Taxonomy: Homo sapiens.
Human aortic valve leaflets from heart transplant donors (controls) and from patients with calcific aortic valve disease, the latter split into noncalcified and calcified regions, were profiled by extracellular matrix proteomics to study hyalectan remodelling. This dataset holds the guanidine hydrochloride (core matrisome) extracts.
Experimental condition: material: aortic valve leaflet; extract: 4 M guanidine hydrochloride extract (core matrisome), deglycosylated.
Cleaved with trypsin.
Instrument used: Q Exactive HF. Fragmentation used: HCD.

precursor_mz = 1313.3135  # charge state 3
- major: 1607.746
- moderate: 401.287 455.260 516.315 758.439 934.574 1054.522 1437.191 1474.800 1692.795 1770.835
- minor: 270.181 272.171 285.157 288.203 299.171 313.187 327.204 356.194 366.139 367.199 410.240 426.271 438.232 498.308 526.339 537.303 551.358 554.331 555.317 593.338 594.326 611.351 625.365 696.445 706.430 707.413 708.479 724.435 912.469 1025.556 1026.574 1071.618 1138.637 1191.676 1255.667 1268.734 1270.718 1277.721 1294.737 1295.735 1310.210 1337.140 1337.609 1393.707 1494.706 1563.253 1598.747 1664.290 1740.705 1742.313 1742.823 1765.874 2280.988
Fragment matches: none
Interpretation: unidentified